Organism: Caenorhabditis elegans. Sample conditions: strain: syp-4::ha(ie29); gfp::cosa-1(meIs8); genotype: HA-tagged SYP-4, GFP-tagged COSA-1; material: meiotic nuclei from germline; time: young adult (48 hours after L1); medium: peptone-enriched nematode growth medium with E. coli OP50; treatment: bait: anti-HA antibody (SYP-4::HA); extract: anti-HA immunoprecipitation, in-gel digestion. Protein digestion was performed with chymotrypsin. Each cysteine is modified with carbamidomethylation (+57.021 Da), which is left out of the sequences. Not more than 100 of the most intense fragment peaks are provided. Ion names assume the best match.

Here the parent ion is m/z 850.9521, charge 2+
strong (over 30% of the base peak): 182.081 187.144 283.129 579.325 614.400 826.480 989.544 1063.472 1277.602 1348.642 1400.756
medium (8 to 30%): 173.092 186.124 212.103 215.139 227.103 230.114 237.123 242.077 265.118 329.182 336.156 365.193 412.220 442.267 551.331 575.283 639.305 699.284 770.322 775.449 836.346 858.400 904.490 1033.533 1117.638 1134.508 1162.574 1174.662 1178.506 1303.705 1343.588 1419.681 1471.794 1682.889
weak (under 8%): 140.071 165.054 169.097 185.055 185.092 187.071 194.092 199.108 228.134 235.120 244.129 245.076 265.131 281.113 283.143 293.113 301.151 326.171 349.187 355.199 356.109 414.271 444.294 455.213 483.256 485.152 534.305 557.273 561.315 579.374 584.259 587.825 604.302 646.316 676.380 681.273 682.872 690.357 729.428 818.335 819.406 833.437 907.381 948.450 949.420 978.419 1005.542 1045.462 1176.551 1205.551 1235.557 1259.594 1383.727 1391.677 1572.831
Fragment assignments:
444.294: y4
614.400: y6
729.428: y7
826.480: y8
989.544: y9
1117.638: y10
1174.662: y11
1303.705: y12
1400.756: y13
1471.794: y14
1572.831: y15
230.114: b2
301.151: b3
579.325: y11-NH3 2+
1383.727: y13-NH3
212.103: b2-H2O
283.143: b3-H2O
858.400: b8-NH3
349.187: int(GKY)
412.220: int(PEGK)
575.283: int(PEGKY)
Candidate sequences:
- QTAPEGKYPDGIRGVL (0.99)
Modified residues: none | Calculated mass: 1699.8893 Da | Error: +0.2 ppm | Explained intensity: 38% | From protein: Protein dif-1 (dif-1, Q27257) | Stretches of unproven order: G11-I12, R13-L16